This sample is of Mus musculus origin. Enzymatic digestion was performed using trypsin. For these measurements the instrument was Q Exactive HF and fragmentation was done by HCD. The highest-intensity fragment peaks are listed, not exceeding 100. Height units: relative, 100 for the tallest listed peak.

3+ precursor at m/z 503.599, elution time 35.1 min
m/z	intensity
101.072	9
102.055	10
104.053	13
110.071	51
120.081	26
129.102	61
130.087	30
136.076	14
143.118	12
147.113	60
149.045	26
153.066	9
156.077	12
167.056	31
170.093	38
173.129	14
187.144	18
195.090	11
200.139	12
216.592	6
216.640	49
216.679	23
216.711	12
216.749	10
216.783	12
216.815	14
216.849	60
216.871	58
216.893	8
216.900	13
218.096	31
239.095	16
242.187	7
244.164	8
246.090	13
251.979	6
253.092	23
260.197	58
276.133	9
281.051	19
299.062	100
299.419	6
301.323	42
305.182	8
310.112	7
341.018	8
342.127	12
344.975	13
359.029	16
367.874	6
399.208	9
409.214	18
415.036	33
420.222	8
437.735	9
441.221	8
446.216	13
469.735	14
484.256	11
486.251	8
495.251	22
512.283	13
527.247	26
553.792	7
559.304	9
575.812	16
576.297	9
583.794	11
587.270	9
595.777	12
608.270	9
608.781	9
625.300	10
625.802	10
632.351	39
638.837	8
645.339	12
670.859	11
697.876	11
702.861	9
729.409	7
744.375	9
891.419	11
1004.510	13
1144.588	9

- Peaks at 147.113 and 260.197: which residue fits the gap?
  The residue matching the gap of 113.084 is leucine or isoleucine (L/I), residue mass 113.084.

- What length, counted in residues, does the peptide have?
  12 residues long.

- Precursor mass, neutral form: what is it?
  1507.775 Da; that is (m/z − 1.00728) times 3.

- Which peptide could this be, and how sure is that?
  NMLIRTHMHDLK (almost certain, 99%)

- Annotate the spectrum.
  147.11 y1, 260.20 y2, 512.28 y4, 441.22 y7++, 575.81 y9++, 632.35 y10++, 697.88 y11++, 246.09 b2, 729.41 b6, 625.30 b10++, 129.10 y1-H2O, 130.09 y1-NH3, 242.19 y2-H2O, 495.25 y4-NH3, 218.10 a2, 104.05 immonium M, 110.07 immonium H, 625.80 b10++ 13C

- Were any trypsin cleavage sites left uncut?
  The peptide has 1, after R5.

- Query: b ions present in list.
  b2, b6 and b10.